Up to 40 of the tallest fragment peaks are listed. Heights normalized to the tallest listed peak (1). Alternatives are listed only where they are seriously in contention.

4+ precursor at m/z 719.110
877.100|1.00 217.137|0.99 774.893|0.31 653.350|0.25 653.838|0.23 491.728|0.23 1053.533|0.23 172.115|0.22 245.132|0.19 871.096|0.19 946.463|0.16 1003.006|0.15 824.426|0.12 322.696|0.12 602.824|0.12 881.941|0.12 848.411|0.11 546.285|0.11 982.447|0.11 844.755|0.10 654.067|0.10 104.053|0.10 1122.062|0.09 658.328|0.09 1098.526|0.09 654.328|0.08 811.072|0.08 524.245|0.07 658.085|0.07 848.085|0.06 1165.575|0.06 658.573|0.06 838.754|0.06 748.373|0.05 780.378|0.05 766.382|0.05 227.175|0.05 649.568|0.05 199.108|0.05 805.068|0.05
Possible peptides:
1) MIPTTSHTLEDVNETLNAFDAIRER - 0.99
Molecular formula: C122H197N35O43S
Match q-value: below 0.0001
Source protein: 8-amino-7-oxononanoate synthase (Celly_2722, F0RAH6)
Species: Cellulophaga lytica
Fragment ions:
- 877.100: y23³⁺
- 217.137: a2
- 774.893: y13²⁺
- 653.350: y11²⁺
- 1053.533: y18²⁺
- 245.132: b2
- 946.463: y16²⁺
- 1003.006: y17²⁺
- 824.426: y14²⁺
- 322.696: y5²⁺
- 602.824: y10²⁺
- 881.941: y15²⁺
- 546.285: y9²⁺
- 844.755: y22³⁺
- 104.053: immonium M
- 1122.062: y19²⁺
- 811.072: y21³⁺
- 524.245: int(PTTSH)
- 1165.575: y20²⁺
- 748.373: y19³⁺
- 766.382: y13-NH3²⁺
- 199.108: int(PT)

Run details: The study covers Cellulophaga lytica and Pseudosulfitobacter pseudonitzschiae. The sample: material: cells from agar colonies; medium: RMAR agar (1.2% agar). The peptides result from digestion with trypsin. Recorded with HCD fragmentation (instrument: Orbitrap Exploris 480).